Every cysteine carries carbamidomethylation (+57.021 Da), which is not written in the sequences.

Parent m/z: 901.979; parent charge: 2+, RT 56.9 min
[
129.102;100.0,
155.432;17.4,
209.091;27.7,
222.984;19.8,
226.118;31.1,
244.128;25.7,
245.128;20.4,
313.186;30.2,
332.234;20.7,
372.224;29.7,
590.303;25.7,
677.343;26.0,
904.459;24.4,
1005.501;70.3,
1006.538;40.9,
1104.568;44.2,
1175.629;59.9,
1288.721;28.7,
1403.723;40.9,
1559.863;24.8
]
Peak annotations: [(332.23, "y3"), (590.30, "y5"), (677.34, "y6"), (904.46, "y8"), (1005.50, "y9"), (1104.57, "y10"), (1175.63, "y11"), (1288.72, "y12"), (1403.72, "y13"), (244.13, "b2"), (129.10, "y1-H2O"), (226.12, "b2-H2O")]
Top candidate: DKGVDLAVTNLSEEGKK, 0.99
Calculated mass: 1801.9422 Da; Share of listed intensity explained: 70%; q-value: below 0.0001; Source protein: Membrane lipoprotein TmpC (SPD_0739, A0A0H2ZR79); Neutral mass: 1801.943 Da

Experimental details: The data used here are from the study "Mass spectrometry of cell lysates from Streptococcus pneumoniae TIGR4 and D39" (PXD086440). The study's record names Streptococcus pneumoniae TIGR4 and Streptococcus pneumoniae D39. Conditions of this sample: strain: D39; genotype: wild type; material: cell lysate; extract: size-exclusion fractions 4-5, >10 kDa, SDS-PAGE band. Digested with trypsin. Source instrument: Q Exactive HF.